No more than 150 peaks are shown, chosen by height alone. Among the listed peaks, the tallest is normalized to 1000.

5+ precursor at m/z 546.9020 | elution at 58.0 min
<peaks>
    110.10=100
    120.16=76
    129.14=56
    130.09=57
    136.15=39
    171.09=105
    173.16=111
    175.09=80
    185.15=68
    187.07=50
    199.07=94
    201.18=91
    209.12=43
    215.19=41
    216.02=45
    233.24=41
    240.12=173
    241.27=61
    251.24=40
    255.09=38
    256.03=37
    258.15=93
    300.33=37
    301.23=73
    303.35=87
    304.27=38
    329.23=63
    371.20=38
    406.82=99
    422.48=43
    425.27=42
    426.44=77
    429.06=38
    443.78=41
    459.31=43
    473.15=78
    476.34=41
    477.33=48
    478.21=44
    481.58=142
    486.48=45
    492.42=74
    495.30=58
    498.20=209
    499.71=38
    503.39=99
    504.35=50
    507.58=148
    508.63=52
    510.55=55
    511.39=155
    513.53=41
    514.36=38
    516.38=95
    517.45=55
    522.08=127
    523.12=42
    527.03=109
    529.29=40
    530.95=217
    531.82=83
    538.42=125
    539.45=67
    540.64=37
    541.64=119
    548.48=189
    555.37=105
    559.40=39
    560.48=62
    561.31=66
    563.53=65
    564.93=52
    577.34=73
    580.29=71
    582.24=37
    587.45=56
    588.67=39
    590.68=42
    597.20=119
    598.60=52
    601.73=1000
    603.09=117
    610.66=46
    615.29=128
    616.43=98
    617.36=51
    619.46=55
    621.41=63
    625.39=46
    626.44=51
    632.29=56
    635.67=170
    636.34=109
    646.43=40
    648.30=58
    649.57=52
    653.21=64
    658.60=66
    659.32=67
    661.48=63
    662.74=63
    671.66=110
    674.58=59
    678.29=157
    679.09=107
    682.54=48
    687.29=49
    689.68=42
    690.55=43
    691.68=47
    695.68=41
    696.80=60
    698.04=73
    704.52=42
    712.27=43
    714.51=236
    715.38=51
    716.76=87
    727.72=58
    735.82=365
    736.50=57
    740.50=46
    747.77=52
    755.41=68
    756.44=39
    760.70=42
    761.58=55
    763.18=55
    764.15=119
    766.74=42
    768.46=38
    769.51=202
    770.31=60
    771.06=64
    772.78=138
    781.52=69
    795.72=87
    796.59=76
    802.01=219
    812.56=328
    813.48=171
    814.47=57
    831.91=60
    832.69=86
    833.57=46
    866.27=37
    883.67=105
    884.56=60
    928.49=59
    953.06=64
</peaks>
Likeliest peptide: LSGAPTGDGAGALHALHALHAPVLAEKR [0.99]
Calculated monoisotopic mass: 2729.4725 Da; Precursor error: +0.4 ppm; Intensity explained: 20%; Bonds covered: 12 of 27; Protein: Kelch repeat and K+ channel tetramerisation domain containing protein (TGME49_262150, S8F4L7); Observed mass: 2729.474 Da
Matched peaks: 735.82 y22(3+), 812.56 y7, 240.12 b3-H2O, 813.48 y7 13C, 635.67 y18(3+), 678.29 y20(3+), 603.09 y11(2+) or b14(2+), 173.16 a2, 671.66 y12(2+), 883.67 y8, 110.10 Imm-H, 503.39 y4, 406.82 y7(2+), 258.15 b3, 201.18 b2, 303.35 y2, 175.09 y1, 329.23 b4

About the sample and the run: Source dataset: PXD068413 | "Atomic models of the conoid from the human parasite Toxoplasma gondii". Sample species: Toxoplasma gondii. Enzyme used for proteolysis: trypsin. The instrument used was Orbitrap Eclipse. Low-resolution MS/MS; allow 0.5 m/z on fragment masses.